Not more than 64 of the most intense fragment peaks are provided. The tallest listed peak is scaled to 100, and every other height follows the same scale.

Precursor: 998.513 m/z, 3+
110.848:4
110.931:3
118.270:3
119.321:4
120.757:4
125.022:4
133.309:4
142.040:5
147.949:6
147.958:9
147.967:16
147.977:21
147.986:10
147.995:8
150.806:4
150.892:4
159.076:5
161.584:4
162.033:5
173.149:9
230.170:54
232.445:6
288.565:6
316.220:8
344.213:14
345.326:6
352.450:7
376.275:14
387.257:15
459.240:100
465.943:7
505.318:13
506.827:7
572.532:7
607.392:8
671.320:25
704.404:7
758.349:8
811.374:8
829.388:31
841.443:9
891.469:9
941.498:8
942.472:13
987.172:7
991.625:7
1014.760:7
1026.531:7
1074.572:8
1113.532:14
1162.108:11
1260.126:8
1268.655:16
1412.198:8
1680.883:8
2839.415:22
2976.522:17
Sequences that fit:
* (+229.16)-NDPDSALGNVTGESSQNSK(+229.16)EEK(+229.16) 99%
Theoretical neutral mass: 2992.5194 Da
What each peak is: y_1 376.275 | y_2 505.318 | y_4 991.625 | y_8++ 704.404 | y_11 1680.883 | y_12++ 891.469 | y_15++ 1026.531 | y_18++ 1162.108 | b_1 344.213 | b_2 459.240 | b_4 671.320 | b_5 758.349 | b_6 829.388 | b_7 942.472 | b_9 1113.532 | y_16-NH3++ 1074.572 | b_6-H2O 811.374 | a_1 316.220 | SA internal 159.076 | intact tag 230.170

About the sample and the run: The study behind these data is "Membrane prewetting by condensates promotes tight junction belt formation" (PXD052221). Sample organism: Canis lupus familiaris. Experimental condition: strain: MDCK-II. Cleaved with trypsin. What were the spectra measured on? Orbitrap Fusion Lumos.